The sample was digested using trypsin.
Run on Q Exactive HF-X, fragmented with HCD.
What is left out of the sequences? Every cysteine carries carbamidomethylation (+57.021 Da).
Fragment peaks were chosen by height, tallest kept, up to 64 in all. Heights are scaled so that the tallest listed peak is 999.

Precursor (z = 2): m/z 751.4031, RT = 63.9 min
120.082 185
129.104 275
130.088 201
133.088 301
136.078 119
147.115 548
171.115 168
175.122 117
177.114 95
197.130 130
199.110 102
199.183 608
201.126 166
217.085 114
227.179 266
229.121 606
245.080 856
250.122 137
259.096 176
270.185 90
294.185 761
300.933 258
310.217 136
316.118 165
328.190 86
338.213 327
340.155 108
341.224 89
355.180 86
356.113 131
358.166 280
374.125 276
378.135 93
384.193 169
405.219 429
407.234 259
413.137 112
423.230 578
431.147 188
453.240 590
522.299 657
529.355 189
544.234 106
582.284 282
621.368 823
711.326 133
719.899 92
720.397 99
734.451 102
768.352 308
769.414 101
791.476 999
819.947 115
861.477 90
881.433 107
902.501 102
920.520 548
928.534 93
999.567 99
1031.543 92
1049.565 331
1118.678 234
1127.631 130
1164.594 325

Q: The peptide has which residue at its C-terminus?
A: It is lysine (K).

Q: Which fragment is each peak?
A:
y1 +K	147.115
y2 +F	294.185
y3 +E	423.230
y4 +V	522.299
y5 +V	621.368
y6 +I	734.451
y7 +G	791.476
y8 +E	920.520
y9 +E	1049.565
y10 +D	1164.594
b3 +[-17.0265]-QLL	338.213
b4 +D	453.240
b5 +E	582.284
b6 +E	711.326
b7 +G	768.352
b8 +I	881.433
y1-H2O	129.104
y1-NH3	130.088
y3-H2O	405.219
y8-H2O	902.501
a2	197.130
a3	310.217
int(GI)	171.115
int(LL-CO)	199.183
int(LD-CO)	201.126
int(DE-CO)	217.085
int(LL)	227.179
int(LD)	229.121
int(DE)	245.080
int(EE)	259.096
int(GIV)	270.185
int(EEG)	316.118
int(VVE)	328.190
int(LDE-H2O)	340.155
int(DEE-H2O)	356.113
int(LDE)	358.166
int(DEE)	374.125
int(DEEG)	431.147
imm. F	120.082

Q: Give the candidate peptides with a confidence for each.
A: [-17.0265]-QLLDEEGIVVEFK (confidence 99%)

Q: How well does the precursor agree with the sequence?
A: m/z (calc) = 751.3929; error = +13.6 ppm.

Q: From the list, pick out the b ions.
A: b3, b4, b5, b6, b7 and b8.

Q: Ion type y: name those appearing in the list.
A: y1, y2, y3, y4, y5, y6, y7, y8, y9 and y10.

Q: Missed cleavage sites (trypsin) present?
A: No.